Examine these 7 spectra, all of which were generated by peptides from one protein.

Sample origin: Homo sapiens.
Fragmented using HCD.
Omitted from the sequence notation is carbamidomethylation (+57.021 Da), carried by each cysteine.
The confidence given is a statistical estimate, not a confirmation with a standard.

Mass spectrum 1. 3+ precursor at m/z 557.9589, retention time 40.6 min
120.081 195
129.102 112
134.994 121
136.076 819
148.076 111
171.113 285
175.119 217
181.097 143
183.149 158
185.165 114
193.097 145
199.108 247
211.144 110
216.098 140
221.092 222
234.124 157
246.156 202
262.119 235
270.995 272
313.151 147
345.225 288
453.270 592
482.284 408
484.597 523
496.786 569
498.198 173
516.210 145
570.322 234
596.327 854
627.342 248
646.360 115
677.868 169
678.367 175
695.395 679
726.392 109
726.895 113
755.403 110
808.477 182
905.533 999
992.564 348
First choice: YGPTNFSPIVNHVAR
Estimated confidence: confident
Annotated peaks:
* 120.081 = immonium F
* 136.076 = immonium Y
* 171.113 = int VA
* 175.119 = y1
* 181.097 = int PT-H2O
* 183.149 = int PI-CO
* 193.097 = a2
* 199.108 = int PT
* 211.144 = int PI
* 216.098 = int TN
* 221.092 = b2
* 234.124 = int NF-CO
* 246.156 = y2
* 262.119 = int NF
* 313.151 = int PTN
* 345.225 = y3
* 453.270 = y8++
* 482.284 = y4
* 484.597 = y13+++
* 496.786 = y9++
* 516.210 = b5-NH3
* 570.322 = y10++
* 596.327 = y5
* 627.342 = y11++
* 677.868 = y12++
* 678.367 = y6-NH3
* 695.395 = y6
* 726.392 = y13++
* 726.895 = y13++ M+1
* 808.477 = y7
* 905.533 = y8
* 992.564 = y9

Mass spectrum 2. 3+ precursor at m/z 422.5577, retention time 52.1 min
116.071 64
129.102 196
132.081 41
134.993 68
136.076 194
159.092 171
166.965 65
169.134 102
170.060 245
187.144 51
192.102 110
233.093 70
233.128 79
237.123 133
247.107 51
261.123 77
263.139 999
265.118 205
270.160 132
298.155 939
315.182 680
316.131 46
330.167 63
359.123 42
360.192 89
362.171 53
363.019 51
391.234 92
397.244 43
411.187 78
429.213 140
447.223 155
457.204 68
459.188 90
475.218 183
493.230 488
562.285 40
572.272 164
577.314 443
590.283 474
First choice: YTLDPVWKPF
Estimated confidence: confident
Annotated peaks:
* 136.076 = immonium Y
* 159.092 = immonium W
* 237.123 = a2
* 247.107 = b2-H2O
* 263.139 = y2
* 265.118 = b2
* 315.182 = int WK
* 330.167 = int TLD
* 360.192 = b3-H2O
* 391.234 = y3
* 475.218 = b4-H2O
* 493.230 = b4
* 562.285 = a5
* 572.272 = b5-H2O
* 577.314 = y4
* 590.283 = b5

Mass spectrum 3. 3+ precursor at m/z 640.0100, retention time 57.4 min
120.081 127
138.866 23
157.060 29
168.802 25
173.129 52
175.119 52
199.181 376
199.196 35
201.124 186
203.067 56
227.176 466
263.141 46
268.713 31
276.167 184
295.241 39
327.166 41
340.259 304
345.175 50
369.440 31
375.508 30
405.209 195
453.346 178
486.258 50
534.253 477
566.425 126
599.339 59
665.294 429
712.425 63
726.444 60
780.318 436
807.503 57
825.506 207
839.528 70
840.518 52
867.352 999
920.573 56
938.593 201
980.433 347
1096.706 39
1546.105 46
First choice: ILLIITDGVISDMEETR
Estimated confidence: confident
Annotated peaks:
* 173.129 = int IS-CO
* 175.119 = y1
* 199.181 = a2
* 201.124 = int IS
* 203.067 = int SD
* 227.176 = b2
* 276.167 = y2
* 340.259 = b3
* 405.209 = y3
* 453.346 = b4
* 534.253 = y4
* 566.425 = b5
* 665.294 = y5
* 780.318 = y6
* 839.528 = b8
* 867.352 = y7
* 920.573 = b9-H2O
* 938.593 = b9
* 980.433 = y8

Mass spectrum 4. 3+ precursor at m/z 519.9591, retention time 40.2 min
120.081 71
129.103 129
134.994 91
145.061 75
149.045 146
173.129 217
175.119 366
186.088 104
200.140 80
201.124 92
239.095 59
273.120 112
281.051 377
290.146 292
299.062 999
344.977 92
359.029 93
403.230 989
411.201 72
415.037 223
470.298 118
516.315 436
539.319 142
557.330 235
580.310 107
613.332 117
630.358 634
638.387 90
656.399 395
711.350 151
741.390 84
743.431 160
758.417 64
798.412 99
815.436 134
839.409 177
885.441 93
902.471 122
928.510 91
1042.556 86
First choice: KVELSVSGQNLLDR
Estimated confidence: confident
Annotated peaks:
* 145.061 = int SG
* 173.129 = int LS-CO
* 175.119 = y1
* 186.088 = int GQ
* 201.124 = int LS
* 273.120 = y2-NH3
* 290.146 = y2
* 403.230 = y3
* 470.298 = b4
* 516.315 = y4
* 539.319 = b5-H2O
* 557.330 = b5
* 613.332 = y5-NH3
* 630.358 = y5
* 638.387 = b6-H2O
* 656.399 = b6
* 741.390 = y6-NH3
* 743.431 = b7
* 758.417 = y6
* 798.412 = y7-NH3
* 815.436 = y7
* 885.441 = y8-NH3
* 902.471 = y8
* 928.510 = b9
* 1042.556 = b10

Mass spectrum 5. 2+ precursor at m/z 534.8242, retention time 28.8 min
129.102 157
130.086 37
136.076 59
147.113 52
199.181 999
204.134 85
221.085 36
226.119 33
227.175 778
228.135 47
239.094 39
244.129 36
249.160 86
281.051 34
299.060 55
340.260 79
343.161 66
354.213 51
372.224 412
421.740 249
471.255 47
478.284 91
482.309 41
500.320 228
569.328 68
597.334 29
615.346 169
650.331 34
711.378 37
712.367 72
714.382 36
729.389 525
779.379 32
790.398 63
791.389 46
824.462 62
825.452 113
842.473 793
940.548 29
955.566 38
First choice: LLLNDKPAGK
Estimated confidence: confident
Annotated peaks:
* 129.102 = y1-H2O
* 130.086 = y1-NH3
* 147.113 = y1
* 199.181 = a2
* 204.134 = y2
* 226.119 = int PAG
* 227.175 = b2
* 228.135 = int LN
* 244.129 = int DK
* 340.260 = b3
* 343.161 = int LND
* 354.213 = y4-H2O
* 372.224 = y4
* 421.740 = y8++
* 471.255 = int LNDK
* 478.284 = y9++
* 500.320 = y5
* 569.328 = b5
* 597.334 = y6-H2O
* 615.346 = y6
* 711.378 = y7-H2O
* 712.367 = y7-NH3
* 729.389 = y7
* 824.462 = y8-H2O
* 825.452 = y8-NH3
* 842.473 = y8
* 955.566 = y9

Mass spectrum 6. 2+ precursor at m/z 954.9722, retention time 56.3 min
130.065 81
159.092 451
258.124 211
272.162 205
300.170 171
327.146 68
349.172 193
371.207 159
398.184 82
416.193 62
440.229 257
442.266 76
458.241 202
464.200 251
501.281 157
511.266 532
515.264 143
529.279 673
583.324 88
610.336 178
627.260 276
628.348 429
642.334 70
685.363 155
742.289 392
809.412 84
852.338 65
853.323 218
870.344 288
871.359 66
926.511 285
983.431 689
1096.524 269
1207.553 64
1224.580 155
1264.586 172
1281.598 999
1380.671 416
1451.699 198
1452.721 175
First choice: SAIWAVGQIIQDYDSDK
Estimated confidence: confident
Annotated peaks:
* 159.092 = immonium W
* 258.124 = int WA
* 272.162 = b3
* 300.170 = int IW
* 349.172 = y3
* 371.207 = int AIW
* 440.229 = b4-H2O
* 458.241 = b4
* 464.200 = y4
* 501.281 = a5
* 511.266 = b5-H2O
* 529.279 = b5
* 610.336 = b6-H2O
* 627.260 = y5
* 628.348 = b6
* 685.363 = b7
* 742.289 = y6
* 852.338 = y7-H2O
* 853.323 = y7-NH3
* 870.344 = y7
* 926.511 = b9
* 983.431 = y8
* 1096.524 = y9
* 1207.553 = y10-NH3
* 1224.580 = y10
* 1264.586 = y11-NH3
* 1281.598 = y11
* 1380.671 = y12
* 1451.699 = y13

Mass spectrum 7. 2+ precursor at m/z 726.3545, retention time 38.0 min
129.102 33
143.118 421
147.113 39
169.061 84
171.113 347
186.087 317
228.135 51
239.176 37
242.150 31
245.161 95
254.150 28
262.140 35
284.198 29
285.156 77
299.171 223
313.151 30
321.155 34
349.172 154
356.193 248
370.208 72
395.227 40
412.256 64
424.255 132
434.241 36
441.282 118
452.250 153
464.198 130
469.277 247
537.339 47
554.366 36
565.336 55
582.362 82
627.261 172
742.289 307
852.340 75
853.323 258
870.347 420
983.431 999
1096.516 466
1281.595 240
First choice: AVGQIIQDYDSDK
Estimated confidence: confident
Annotated peaks:
* 129.102 = y1-H2O
* 143.118 = a2
* 147.113 = y1
* 171.113 = b2
* 186.087 = int GQ
* 228.135 = b3
* 242.150 = int QI
* 262.140 = y2
* 285.156 = int VGQ
* 299.171 = int GQI
* 349.172 = y3
* 356.193 = b4
* 412.256 = int GQII
* 441.282 = a5
* 452.250 = b5-NH3
* 464.198 = y4
* 469.277 = b5
* 554.366 = a6
* 565.336 = b6-NH3
* 582.362 = b6
* 627.261 = y5
* 742.289 = y6
* 852.340 = y7-H2O
* 853.323 = y7-NH3
* 870.347 = y7
* 983.431 = y8
* 1096.516 = y9
* 1281.595 = y11

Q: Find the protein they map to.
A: Copine-2 (CPNE2, Q96FN4).

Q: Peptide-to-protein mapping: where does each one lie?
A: KVELSVSGQNLLDR (25-38), LLLNDKPAGK (132-141), YTLDPVWKPF (201-210), SAIWAVGQIIQDYDSDK (340-356), AVGQIIQDYDSDK (344-356), YGPTNFSPIVNHVAR (408-422), ILLIITDGVISDMEETR (438-454).

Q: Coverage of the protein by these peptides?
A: They cover 15% of the protein, 83 of its 548 residues.